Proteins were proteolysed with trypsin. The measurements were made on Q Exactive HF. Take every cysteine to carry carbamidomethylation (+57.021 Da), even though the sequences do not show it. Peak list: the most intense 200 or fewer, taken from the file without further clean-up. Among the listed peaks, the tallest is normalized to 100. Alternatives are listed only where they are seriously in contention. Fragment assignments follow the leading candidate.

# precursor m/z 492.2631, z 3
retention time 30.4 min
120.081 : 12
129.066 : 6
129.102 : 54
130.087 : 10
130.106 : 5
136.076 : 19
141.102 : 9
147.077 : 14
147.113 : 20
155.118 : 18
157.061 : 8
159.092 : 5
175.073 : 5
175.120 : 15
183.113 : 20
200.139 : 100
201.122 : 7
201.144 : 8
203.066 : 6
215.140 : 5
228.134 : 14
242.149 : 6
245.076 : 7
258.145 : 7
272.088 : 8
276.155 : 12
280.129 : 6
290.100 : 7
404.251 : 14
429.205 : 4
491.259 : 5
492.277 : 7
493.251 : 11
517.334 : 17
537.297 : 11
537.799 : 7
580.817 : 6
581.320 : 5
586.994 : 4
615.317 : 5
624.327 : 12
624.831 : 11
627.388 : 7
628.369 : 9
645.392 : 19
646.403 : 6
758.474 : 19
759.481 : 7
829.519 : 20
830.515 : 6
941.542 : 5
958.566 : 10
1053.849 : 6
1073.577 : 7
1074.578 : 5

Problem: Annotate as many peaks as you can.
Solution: 147.113 [y1] | 276.155 [y2] | 404.251 [y3] | 517.334 [y4] | 645.392 [y5] | 758.474 [y6] | 829.519 [y7] | 958.566 [y8] | 1073.577 [y9] | 537.297 [y9(2+)] | 580.817 [y10(2+)] | 624.327 [y11(2+)] | 228.134 [b2] | 129.102 [y1-H2O] | 130.087 [y1-NH3] | 258.145 [y2-H2O] | 627.388 [y5-H2O] | 628.369 [y5-NH3] | 615.317 [y11-H2O(2+)] | 200.139 [a2] | 147.077 [int(SS-CO)] | 157.061 [int(SS-H2O)] | 175.073 [int(SS)] | 183.113 [int(IS-H2O)] | 201.122 [int(IS)] | 203.066 [int(SD)] | 242.149 [int(LQ)] | 245.076 [int(DE)] | 272.088 [int(SSD-H2O)] | 290.100 [int(SSD)] | 130.106 [y1-H2O 13C] | 201.144 [a2 13C] | 537.799 [y9(2+) 13C] | 581.320 [y10(2+) 13C] | 624.831 [y11(2+) 13C] | 759.481 [y6 13C] | 1074.578 [y9 13C]

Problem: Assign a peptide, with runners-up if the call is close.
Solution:
- NISSDEALQLKEK	0.99

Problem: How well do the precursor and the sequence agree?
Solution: Calculated m/z 492.2631 implies an error of 0.0 ppm.

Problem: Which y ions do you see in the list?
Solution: y1, y2, y3, y4, y5, y6, y7, y8, y9, y10 and y11.

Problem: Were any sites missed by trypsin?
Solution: 1 (after K11).